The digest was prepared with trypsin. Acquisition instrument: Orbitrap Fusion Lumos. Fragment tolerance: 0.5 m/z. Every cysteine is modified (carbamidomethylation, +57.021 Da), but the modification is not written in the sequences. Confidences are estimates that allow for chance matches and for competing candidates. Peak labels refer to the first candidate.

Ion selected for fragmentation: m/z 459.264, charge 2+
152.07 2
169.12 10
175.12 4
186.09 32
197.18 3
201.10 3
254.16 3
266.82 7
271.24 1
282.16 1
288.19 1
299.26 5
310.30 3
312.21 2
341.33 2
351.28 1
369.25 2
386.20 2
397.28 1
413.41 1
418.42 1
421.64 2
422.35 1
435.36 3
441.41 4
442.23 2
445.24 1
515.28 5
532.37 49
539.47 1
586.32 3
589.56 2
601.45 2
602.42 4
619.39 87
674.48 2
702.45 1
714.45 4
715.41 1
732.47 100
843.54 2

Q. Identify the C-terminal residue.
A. It is arginine (R).

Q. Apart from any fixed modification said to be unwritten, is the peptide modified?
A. Modifications to report: none.

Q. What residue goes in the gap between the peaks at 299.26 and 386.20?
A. It works out to 86.94, which fits serine (S) (residue mass 87.03).

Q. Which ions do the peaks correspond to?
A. 169.12: b2-NH3, 175.12: y1, 186.09: b2, 266.82: y4^2, 288.19: y2, 299.26: b3, 310.30: y5^2, 386.20: b4, 435.36: y3, 515.28: y4-NH3, 532.37: y4, 601.45: y5-H2O, 619.39: y5, 714.45: y6-H2O, 732.47: y6, 843.54: y7-NH3

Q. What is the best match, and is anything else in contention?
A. GQISPFIR (confidence 0.99)